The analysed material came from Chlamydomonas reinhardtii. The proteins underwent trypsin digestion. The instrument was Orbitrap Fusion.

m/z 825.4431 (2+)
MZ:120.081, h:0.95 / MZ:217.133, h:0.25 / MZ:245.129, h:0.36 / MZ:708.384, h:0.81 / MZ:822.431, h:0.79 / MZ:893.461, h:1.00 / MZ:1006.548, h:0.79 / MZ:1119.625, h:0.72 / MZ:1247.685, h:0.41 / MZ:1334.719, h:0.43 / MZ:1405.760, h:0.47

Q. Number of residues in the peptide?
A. 16 residues.

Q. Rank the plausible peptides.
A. {"FPASGALLANPAFFAR": "99%"}

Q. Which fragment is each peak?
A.
708.384  y6
822.431  y7
893.461  y8
1006.548  y9
1119.625  y10
1247.685  y12
1334.719  y13
1405.760  y14
245.129  b2
217.133  a2
120.081  imm F

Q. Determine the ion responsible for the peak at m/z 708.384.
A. m/z 708.384 is due to y6, that is, the last 6 residues (PAFFAR), charge 1+.

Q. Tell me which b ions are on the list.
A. b2.

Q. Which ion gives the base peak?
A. The ion y8 accounts for m/z 893.461: the last 8 residues (ANPAFFAR), charge 1+.

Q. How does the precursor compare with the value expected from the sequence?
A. m/z (calc) = 825.4436; error = -0.6 ppm.